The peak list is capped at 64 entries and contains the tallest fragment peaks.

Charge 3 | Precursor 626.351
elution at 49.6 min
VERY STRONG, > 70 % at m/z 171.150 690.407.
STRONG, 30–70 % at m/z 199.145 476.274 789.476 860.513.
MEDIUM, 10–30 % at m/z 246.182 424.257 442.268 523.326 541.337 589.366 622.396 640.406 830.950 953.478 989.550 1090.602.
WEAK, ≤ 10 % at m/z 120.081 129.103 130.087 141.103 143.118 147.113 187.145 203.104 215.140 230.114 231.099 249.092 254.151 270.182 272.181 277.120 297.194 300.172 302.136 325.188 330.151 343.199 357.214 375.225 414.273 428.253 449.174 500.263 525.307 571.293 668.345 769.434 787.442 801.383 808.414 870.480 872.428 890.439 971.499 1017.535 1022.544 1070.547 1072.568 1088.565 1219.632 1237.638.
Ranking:
* VVAGTLVM(ox)TEAVTLTEVK - 99%
Chemical formula: C82H145N19O28S | Monoisotopic mass: 1876.0227 Da | Explained intensity: 77% | Protein match: Armadillo repeat-containing X-linked protein 4 (ARMCX4, Q5H9R4) | Residues: 119-136 | Taxon: Homo sapiens | Order taken from the database: G4-T5, T13-L14
Peak annotations:
* 129.103 = y1-H2O
* 130.087 = y1-NH3
* 147.113 = y1
* 171.150 = a2
* 187.145 = int. TL-CO
* 199.145 = b2
* 203.104 = int. TE-CO
* 215.140 = int. TL
* 230.114 = int. AGT
* 231.099 = int. TE
* 246.182 = y2
* 249.092 = int. M(ox)T
* 270.182 = b3
* 302.136 = int. TEA
* 343.199 = int. AGTL
* 357.214 = y3-H2O
* 375.225 = y3
* 428.253 = b5
* 449.174 = int. M(ox)TEA
* 476.274 = y4
* 523.326 = b6-H2O
* 541.337 = b6
* 622.396 = b7-H2O
* 640.406 = b7
* 690.407 = y6
* 769.434 = b8-H2O
* 787.442 = b8
* 789.476 = y7
* 830.950 = y16-H2O(2+)
* 860.513 = y8
* 870.480 = b9-H2O
* 989.550 = y9
* 1017.535 = b10
* 1088.565 = b11
* 1090.602 = y10
* 1219.632 = y11-H2O
* 1237.638 = y11

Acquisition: The sample under study is from Homo sapiens. For digestion, trypsin was used. The technique used to fragment the peptides was HCD.